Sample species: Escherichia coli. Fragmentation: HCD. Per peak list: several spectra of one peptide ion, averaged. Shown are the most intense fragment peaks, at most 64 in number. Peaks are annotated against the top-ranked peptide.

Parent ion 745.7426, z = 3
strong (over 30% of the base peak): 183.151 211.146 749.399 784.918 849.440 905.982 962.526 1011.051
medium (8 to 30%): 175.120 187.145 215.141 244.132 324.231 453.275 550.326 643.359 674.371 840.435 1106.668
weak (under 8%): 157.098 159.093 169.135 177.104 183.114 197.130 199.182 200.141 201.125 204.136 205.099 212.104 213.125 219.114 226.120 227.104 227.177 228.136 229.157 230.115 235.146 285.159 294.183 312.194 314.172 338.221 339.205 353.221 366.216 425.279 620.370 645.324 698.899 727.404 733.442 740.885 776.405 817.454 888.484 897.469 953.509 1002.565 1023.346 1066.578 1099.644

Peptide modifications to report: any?
The answer is no.

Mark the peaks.
175.120 y(1)
1099.644 y(8)
550.326 y(8)++
643.359 y(10)++
749.399 y(12)++
784.918 y(13)++
849.440 y(14)++
905.982 y(15)++
962.526 y(16)++
1011.051 y(17)++
674.371 y(17)+++
215.141 b(2)
312.194 b(3)
425.279 b(4)
727.404 y(5)-NH3
740.885 y(12)-NH3++
776.405 y(13)-NH3++
840.435 y(14)-H2O++
897.469 y(15)-NH3++
197.130 b(2)-H2O
294.183 b(3)-H2O
187.145 a(2)
183.151 PL-CO internal
199.182 LL-CO internal
200.141 LN-CO internal
211.146 PL internal
227.177 LL internal
228.136 LN internal
314.172 LEA internal
324.231 PLL internal
453.275 PLLE internal
159.093 imm W

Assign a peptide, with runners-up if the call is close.
LTPLLEAPDADELLNWLRR (firm, 99%)